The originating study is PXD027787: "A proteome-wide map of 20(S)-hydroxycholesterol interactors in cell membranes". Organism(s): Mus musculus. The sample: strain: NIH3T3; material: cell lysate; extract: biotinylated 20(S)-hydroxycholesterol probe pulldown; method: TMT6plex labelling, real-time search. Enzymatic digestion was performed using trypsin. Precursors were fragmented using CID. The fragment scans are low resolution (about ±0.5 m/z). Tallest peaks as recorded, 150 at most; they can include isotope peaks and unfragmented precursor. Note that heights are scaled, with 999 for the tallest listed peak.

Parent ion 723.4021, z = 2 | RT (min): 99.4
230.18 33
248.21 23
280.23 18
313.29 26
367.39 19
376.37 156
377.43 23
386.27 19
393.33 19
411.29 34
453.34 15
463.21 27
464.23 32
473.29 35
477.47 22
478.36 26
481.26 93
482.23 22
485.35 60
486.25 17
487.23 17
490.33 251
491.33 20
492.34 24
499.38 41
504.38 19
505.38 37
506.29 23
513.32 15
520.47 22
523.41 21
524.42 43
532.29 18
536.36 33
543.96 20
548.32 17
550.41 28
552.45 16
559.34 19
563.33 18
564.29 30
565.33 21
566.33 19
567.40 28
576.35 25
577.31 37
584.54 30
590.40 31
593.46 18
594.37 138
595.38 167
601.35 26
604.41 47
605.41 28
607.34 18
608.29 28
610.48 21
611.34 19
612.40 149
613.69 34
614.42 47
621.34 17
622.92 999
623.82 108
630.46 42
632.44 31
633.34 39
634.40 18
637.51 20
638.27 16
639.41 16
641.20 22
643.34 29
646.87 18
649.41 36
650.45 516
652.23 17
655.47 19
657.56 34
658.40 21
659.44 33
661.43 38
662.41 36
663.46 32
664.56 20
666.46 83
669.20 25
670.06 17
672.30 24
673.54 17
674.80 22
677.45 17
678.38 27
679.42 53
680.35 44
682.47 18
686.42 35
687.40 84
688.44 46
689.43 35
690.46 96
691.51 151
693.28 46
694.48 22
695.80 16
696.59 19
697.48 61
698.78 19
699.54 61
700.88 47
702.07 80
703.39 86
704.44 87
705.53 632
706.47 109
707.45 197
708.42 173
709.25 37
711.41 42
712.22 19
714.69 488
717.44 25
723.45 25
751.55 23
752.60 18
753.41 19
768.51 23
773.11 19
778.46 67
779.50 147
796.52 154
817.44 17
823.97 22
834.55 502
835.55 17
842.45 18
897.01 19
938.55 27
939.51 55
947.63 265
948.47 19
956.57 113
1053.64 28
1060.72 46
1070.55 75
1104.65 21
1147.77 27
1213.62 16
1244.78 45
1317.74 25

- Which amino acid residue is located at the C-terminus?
  Lysine [K].

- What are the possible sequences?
  NSPSLLIAC(cam)NK(tmt)
Probability correct: 99%

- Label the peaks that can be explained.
  376.37 y1 +K(tmt)
490.33 y2 +N
650.45 y3 +C(cam)
834.55 y5 +IA
947.63 y6 +L
1060.72 y7 +L
1147.77 y8 +S
1244.78 y9 +P
622.92 y9(2+)
666.46 y10(2+) +S
499.38 b5
612.40 b6 +L
796.52 b8 +IA
956.57 b9 +C(cam)
1070.55 b10 +N
632.44 y3-18
703.39 y4-18
704.44 y4-17
481.26 b5-18
594.37 b6-18
595.38 b6-17
707.45 b7-18
778.46 b8-18
779.50 b8-17
938.55 b9-18
939.51 b9-17
1053.64 b10-17
714.69 p-18(2+)
377.43 y1 13C
491.33 y2 13C
835.55 y5 13C
948.47 y6 13C

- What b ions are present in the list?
  b5, b6, b8, b9 and b10.

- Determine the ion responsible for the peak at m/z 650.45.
  m/z 650.45 is y3: the last 3 residues (CNK), charge 1+.

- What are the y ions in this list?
  y1, y2, y3, y5, y6, y7, y8, y9 and y10.